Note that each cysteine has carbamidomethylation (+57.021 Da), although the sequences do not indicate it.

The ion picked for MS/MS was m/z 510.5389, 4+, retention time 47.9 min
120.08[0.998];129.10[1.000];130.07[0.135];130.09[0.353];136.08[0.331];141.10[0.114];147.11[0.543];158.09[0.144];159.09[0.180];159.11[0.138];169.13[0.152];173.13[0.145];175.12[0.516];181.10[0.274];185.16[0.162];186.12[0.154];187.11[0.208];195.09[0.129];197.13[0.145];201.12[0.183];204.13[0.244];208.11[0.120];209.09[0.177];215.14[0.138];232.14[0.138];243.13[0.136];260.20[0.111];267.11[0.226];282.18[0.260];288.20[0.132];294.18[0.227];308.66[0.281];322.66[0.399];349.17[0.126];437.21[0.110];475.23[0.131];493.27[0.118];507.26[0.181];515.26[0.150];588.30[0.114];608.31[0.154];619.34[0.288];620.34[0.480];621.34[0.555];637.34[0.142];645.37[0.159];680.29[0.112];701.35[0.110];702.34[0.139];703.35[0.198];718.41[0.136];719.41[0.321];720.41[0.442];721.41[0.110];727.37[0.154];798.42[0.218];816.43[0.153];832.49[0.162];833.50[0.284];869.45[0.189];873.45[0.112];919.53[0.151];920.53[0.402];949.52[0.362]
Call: KQILEIVHEPAHQDILR
Probability: 60%
Alternative assignments: IEKYALFKNPQNYLLGK 10%; something else 30%
Neutral mass: 2038.126 Da
Peak labels (best match):
120.08: b2-H2O^2+
158.09: y1-NH3
175.12: y1
288.20: y2
608.31: y10^2+
621.34: b11-NH3^2+
949.52: y8

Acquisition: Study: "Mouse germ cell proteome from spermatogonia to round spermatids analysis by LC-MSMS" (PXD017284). The sample was obtained from Mus musculus. Sample details: material: male germ cells; fraction: fraction 3. The protein sample was treated with trypsin for digestion. Acquisition: HCD on Q Exactive HF.